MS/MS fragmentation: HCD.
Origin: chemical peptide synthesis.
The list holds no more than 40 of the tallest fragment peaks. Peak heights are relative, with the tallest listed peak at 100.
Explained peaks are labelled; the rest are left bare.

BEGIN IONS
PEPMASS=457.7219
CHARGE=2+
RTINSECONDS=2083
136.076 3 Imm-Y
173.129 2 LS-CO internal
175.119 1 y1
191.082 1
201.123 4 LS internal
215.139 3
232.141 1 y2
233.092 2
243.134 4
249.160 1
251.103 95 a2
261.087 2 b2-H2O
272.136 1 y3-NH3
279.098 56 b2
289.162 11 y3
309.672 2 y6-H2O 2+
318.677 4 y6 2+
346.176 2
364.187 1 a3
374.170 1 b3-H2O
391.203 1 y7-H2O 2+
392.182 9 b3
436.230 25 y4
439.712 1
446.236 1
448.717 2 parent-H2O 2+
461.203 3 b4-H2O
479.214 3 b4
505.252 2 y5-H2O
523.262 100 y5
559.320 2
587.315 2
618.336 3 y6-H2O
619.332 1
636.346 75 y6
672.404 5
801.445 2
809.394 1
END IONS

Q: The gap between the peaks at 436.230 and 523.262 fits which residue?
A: The separation is 87.032, consistent with serine (S) at residue mass 87.032.

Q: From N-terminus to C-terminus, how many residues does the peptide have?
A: Peptide length = 8 residues.

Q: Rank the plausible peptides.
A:
1. DYLSFGGR (99%)

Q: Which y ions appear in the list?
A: y1, y2, y3, y4, y5 and y6.